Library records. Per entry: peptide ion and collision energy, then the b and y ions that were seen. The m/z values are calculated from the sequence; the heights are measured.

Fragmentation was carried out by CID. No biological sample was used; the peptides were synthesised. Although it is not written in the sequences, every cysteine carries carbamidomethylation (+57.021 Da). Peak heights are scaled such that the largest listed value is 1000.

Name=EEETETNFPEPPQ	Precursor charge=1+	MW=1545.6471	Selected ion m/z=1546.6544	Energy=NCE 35
567.2773 500 y5;
618.2253 10 b5;
714.3457 310 y6;
719.2730 30 b6;
828.3887 90 y7;
833.3159 100 b7;
929.4363 120 y8;
980.3843 530 b8;
1058.4789 40 y9;
1077.4371 30 b9;
1159.5266 50 y10;
1206.4797 1000 b10;
1288.5692 30 y11;
1303.5325 30 b11;
1400.5852 60 b12
$$$$

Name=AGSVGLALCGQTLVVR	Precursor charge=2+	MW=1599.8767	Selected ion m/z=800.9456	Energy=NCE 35
274.1874 124 y2;
315.1663 21 b4;
372.1878 21 b5;
373.2558 247 y3;
485.2718 52 b6;
486.3398 175 y4;
523.2948 41 y9 2+;
556.3090 134 b7;
558.8134 21 y10 2+;
587.3875 227 y5;
615.3553 31 y11 2+;
643.8661 93 y12 2+;
669.3930 186 b8;
693.4003 103 y13 2+;
715.4461 124 y6;
736.9163 113 y14 2+;
765.4271 21 y15 2+;
772.4676 722 y7;
829.4236 134 b9;
886.4451 52 b10;
932.4982 1000 y8;
1014.5037 165 b11;
1045.5823 701 y9;
1115.5514 103 b12;
1116.6194 711 y10;
1228.6354 165 b13;
1229.7035 165 y11;
1286.7250 206 y12;
1327.7039 186 b14;
1426.7722 155 b15
$$$$

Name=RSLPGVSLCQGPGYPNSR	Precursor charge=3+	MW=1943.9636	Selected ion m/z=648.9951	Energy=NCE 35
237.1270 10 y4 2+;
262.1510 20 y2;
357.2245 70 b3;
376.1939 10 y3;
395.6957 180 y7 2+;
424.2065 130 y8 2+;
473.2467 710 y4;
485.7606 60 b9 2+;
488.2358 30 y9 2+;
511.2987 20 b5;
549.7899 140 b10 2+;
568.2511 80 y10 2+;
578.3006 170 b11 2+;
610.3671 100 b6;
624.7932 70 y11 2+;
626.8270 30 b12 2+;
636.3100 110 y5;
668.3091 70 y12 2+;
693.3315 20 y6;
697.3992 40 b7;
736.8694 1000 b14 2+;
785.3958 30 b15 2+;
790.3842 190 y7;
794.8805 100 y15 2+;
810.4832 50 b8;
842.4172 40 b16 2+;
847.4057 140 y8;
885.9332 50 b17 2+;
970.5139 40 b9;
975.4643 50 y9;
1098.5724 40 b10;
1135.4949 20 y10;
1155.5939 40 b11
$$$$

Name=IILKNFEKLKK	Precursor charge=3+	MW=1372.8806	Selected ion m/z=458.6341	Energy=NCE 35
147.1128 30 y1;
227.1754 150 b2;
258.6970 20 y4 2+;
275.2078 10 y2;
323.2183 20 y5 2+;
340.2595 20 b3;
365.2365 20 b6 2+;
388.2918 40 y3;
396.7525 40 y6 2+;
429.7578 20 b7 2+;
493.8053 20 b8 2+;
516.3868 50 y4;
517.8215 100 y8 2+;
550.3474 30 b9 2+;
574.3635 1000 y9 2+;
582.3973 40 b5;
614.3948 460 b10 2+;
630.9055 230 y10 2+;
645.4294 20 y5;
729.4658 20 b6;
858.5084 20 b7;
906.5407 40 y7;
1099.6874 10 b9
$$$$

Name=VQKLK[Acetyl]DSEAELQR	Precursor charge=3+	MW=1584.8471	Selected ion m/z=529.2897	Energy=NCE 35
175.1190 50 y1;
228.1343 170 b2;
273.1557 10 y4 2+;
303.1775 170 y2;
308.6743 70 y5 2+;
320.2130 100 b5 2+;
356.2292 30 b3;
373.1956 20 y6 2+;
377.7265 160 b6 2+;
416.2616 510 y3;
421.2425 80 b7 2+;
469.3133 40 b4;
474.2251 20 y8 2+;
485.7638 340 b8 2+;
521.2824 240 b9 2+;
545.3042 510 y4;
559.2778 50 y9 2+;
585.8037 170 b10 2+;
616.3413 950 y5;
639.4188 100 b5;
642.3457 100 b11 2+;
679.8674 1000 y11 2+;
706.3750 70 b12 2+;
743.8967 440 y12 2+;
745.3839 190 y6;
754.4457 120 b6;
832.4159 110 y7;
841.4778 40 b7;
947.4429 90 y8;
970.5204 70 b8;
1041.5575 20 b9;
1170.6001 20 b10
$$$$

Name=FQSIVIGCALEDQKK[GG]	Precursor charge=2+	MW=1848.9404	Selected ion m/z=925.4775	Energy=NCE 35
261.1557 30 y1;
276.1343 50 b2;
363.1663 30 b3;
389.2507 100 y2;
473.2536 10 y7 2+;
476.2504 30 b4;
517.3093 160 y3;
575.3188 70 b5;
581.7797 20 y9 2+;
632.3362 240 y4;
638.3217 20 y10 2+;
688.4028 110 b6;
744.3979 70 y12 2+;
745.4243 70 b7;
761.3788 240 y5;
787.9140 310 y13 2+;
795.4033 20 b14 2+;
851.9432 60 y14 2+;
874.4629 320 y6;
905.4550 40 b8;
945.5000 150 y7;
976.4921 60 b9;
1089.5762 70 b10;
1105.5306 160 y8;
1162.5521 1000 y9;
1218.6188 70 b11;
1275.6361 560 y10;
1333.6456 200 b12;
1374.7046 300 y11;
1461.7042 70 b13;
1487.7887 40 y12;
1574.8207 90 y13;
1589.7992 100 b14
$$$$

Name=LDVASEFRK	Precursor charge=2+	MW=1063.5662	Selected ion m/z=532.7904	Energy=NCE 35
229.1183 100 b2;
303.2139 20 y2;
328.1867 100 b3;
333.6821 40 y5 2+;
369.2007 80 y6 2+;
399.2238 50 b4;
418.7349 1000 y7 2+;
450.2823 150 y3;
459.7376 10 b8 2+;
476.2484 240 y8 2+;
486.2558 20 b5;
579.3250 90 y4;
615.2985 20 b6;
666.3569 390 y5;
737.3940 370 y6;
836.4625 110 y7;
918.4680 60 b8;
951.4894 30 y8
$$$$

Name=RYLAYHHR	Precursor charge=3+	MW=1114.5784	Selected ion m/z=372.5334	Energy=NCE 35
156.5926 40 y2 2+;
175.1190 1000 y1;
217.1315 80 b3 2+;
225.1220 220 y3 2+;
252.6501 100 b4 2+;
306.6537 200 y4 2+;
312.1779 540 y2;
320.1717 100 b2;
334.1818 160 b5 2+;
342.1722 220 y5 2+;
398.7143 100 y6 2+;
402.7112 140 b6 2+;
433.2558 180 b3;
449.2368 820 y3;
471.2407 880 b7 2+;
480.2459 140 y7 2+;
504.2929 460 b4;
612.3001 60 y4;
667.3562 280 b5;
683.3372 20 y5;
804.4152 100 b6
$$$$

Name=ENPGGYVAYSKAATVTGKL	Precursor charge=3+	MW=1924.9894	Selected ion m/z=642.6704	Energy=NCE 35
244.0928 33 b2;
317.2183 17 y3;
380.7318 17 y8 2+;
398.1670 17 b4;
418.2660 50 y4;
488.2953 50 y10 2+;
517.3344 50 y5;
569.8270 83 y11 2+;
583.7775 33 b11 2+;
605.3455 150 y12 2+;
618.2518 100 b6;
619.2960 50 b12 2+;
654.8146 200 b13 2+;
689.4192 50 y7;
736.4114 183 y14 2+;
760.4564 50 y8;
764.9221 150 y15 2+;
793.4329 133 y16 2+;
833.9072 33 b17 2+;
841.9592 1000 y17 2+;
888.5513 67 y9;
897.9547 100 b18 2+;
898.9807 50 y18 2+
$$$$

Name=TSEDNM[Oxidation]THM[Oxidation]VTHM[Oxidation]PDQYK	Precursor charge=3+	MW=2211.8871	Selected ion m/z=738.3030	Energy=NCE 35
433.1565 143 b4;
438.2347 286 y3;
467.7080 143 y7 2+;
518.2318 143 y8 2+;
553.2617 71 y4;
567.7661 143 y9 2+;
640.2501 71 b11 2+;
641.2838 357 y10 2+;
650.3144 714 y5;
694.2349 214 b6;
708.7795 286 b12 2+;
709.8132 357 y11 2+;
760.3370 214 y12 2+;
782.2972 286 b13 2+;
797.3498 214 y6;
833.8547 71 y13 2+;
888.3371 571 b15 2+;
890.8762 643 y14 2+;
932.3414 143 b8;
934.4088 286 y7;
948.3897 857 y15 2+;
952.3664 214 b16 2+;
1012.9109 1000 y16 2+;
1033.8981 143 b17 2+;
1035.4564 143 y8;
1056.4270 143 y17 2+;
1279.4929 71 b11
$$$$

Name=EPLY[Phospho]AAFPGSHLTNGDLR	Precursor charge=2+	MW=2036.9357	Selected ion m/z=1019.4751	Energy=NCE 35
288.2030 80 y2;
403.2299 10 y3;
460.2514 30 y4;
574.2944 50 y5;
583.2164 10 b4;
583.7993 20 y11 2+;
654.2535 10 b5;
657.3335 30 y12 2+;
675.3420 100 y6;
692.8521 10 y13 2+;
725.2906 40 b6;
728.3706 20 y14 2+;
788.4261 70 y7;
789.8530 20 b14 2+;
849.8854 80 y15 2+;
872.3590 130 b7;
906.4274 50 y16 2+;
925.4850 80 y8;
954.9539 60 y17 2+;
1012.5170 10 y9;
1069.5385 40 y10;
1166.5913 1000 y11;
1313.6597 140 y12;
1384.6968 50 y13;
1455.7339 30 y14;
1750.7472 30 b16;
1863.8313 10 b17
$$$$